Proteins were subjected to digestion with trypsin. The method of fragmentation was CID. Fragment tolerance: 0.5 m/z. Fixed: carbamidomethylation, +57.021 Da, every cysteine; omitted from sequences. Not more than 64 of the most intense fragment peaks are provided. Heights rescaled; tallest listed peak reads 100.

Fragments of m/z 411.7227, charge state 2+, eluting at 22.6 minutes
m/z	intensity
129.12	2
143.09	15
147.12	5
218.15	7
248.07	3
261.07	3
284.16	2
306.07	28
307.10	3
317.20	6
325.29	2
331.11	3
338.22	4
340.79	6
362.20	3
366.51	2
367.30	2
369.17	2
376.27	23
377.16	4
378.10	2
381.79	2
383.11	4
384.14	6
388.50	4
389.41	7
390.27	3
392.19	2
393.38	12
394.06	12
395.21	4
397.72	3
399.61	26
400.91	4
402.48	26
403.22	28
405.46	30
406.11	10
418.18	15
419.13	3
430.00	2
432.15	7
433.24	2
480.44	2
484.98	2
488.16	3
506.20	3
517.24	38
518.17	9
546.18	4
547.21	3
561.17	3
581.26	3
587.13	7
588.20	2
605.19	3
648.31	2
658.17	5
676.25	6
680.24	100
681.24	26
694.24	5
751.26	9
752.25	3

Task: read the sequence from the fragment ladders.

Given a precursor m/z of 411.7227 and a charge of 2+, the neutral mass equals 821.431 Da.

y ladder, starting at 19.018 for water plus a proton, read from the C-terminus:
y1 147.12: +128.10 = K/Q
y2 218.15: +71.03 = A
y3 317.20: +99.05 = V
y4 418.18: +100.98 = T
y5 517.24: +99.06 = V
y6 680.24: +163.00 = a gap consistent with Y
y7 751.26: +71.02 = A
How far from the last y ion to MH+? 71.18 = A

The b ladder begins at 1.007 (a proton) and is read from the N-terminus:
b2 143.09: +142.08 = a gap consistent with A + A
b3 306.07: +162.98 = a gap consistent with Y
b5 506.20: +200.13 = possibly A + E, or L/I + S, or T + V (order not shown)
b6 605.19: +98.99 = V
b7 676.25: +71.06 = A
Step from the final b ion to the whole peptide (MH+ - H2O): 128.18 = K/Q

Putting the steps together: AA[162.98 Da]VTVA(K/Q). This is not a full sequence.

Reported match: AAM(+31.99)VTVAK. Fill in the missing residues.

162.98: M(+31.99), 163.030 by calculation
Whole peptide: calculated 821.432 Da, measured 821.431.

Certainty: 0.90
Marked peaks: 129.12 is y1-H2O, 143.09 is b2, 147.12 is y1, 218.15 is y2, 306.07 is b3, 317.20 is y3, 376.27 is y7++, 402.48 is prec-H2O++, 418.18 is y4, 419.13 is y4 M+1, 488.16 is b5-H2O, 506.20 is b5, 517.24 is y5, 518.17 is y5 M+1, 587.13 is b6-H2O, 605.19 is b6, 648.31 is a7, 676.25 is b7, 680.24 is y6, 681.24 is y6 M+1, 751.26 is y7, 752.25 is y7 M+1